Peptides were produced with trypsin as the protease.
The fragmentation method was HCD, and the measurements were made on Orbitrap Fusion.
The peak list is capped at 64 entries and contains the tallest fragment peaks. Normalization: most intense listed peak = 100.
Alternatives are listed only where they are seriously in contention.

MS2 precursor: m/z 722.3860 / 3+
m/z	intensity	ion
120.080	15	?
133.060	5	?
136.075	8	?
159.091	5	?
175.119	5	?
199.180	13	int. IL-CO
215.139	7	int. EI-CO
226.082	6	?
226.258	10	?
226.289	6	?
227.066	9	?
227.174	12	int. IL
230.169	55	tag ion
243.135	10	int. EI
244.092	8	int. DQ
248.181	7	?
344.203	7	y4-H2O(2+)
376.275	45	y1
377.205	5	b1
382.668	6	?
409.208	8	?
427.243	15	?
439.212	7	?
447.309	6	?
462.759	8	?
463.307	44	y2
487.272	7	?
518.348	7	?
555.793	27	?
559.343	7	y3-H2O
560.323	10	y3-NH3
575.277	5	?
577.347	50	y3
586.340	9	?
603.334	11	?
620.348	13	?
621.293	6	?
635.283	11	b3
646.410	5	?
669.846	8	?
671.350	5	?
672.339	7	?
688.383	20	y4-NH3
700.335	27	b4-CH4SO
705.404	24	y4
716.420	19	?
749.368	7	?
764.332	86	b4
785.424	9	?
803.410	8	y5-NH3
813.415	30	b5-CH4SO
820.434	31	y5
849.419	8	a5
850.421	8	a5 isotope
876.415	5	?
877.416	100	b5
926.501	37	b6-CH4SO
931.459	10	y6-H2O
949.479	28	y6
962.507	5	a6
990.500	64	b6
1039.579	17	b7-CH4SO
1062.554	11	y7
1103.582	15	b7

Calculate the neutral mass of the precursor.
With 1.00728 as the proton mass, (m/z − 1.00728) × 3 = 2164.136 Da.

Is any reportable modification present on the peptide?
Yes, the following: a TMT 6/10/11-plex tag on the N-terminus, oxidation on M1 and a TMT 6/10/11-plex tag on K14.

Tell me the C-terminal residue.
Lysine, K.

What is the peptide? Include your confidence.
{"[TMT6plex]-M[Oxidation]EEEILLLEDQNSK[TMT6plex]": 0.99}